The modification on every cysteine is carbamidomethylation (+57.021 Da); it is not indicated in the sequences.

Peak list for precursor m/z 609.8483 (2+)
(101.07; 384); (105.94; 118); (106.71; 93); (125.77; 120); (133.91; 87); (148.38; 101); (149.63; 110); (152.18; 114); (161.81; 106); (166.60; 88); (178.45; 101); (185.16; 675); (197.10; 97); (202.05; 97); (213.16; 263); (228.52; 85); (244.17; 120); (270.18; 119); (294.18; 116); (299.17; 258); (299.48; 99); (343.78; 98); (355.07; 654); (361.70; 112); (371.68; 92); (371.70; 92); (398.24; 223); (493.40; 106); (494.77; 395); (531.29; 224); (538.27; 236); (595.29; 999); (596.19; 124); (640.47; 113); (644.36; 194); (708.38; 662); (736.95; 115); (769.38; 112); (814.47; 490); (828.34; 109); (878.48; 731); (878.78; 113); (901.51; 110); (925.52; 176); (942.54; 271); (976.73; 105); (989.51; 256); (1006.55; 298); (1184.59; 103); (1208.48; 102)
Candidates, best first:
1. VLQGLLGPM[Oxidation]FK | 99%
Modified residues: oxidation on M9; Calculated mass: 1217.6842 Da; Precursor error: -1.8 ppm; Matched intensity: 54%; Species: Homo sapiens; Precursor neutral mass: 1217.682 Da; Order not shown by the fragments: V1-L2, P8-M9, F10-K11
Explained peaks: 294.18 y2; 538.27 y4; 595.29 y5; 708.38 y6; 878.48 y8; 1006.55 y9; 213.16 b2; 398.24 b4; 925.52 b9; 531.29 y5-CH4SO; 942.54 y9-CH4SO; 989.51 y9-NH3; 185.16 a2; 299.17 LQG internal; 101.07 imm Q

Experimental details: Origin (species): Homo sapiens. The sample was digested using trypsin. Fragmentation technique: HCD.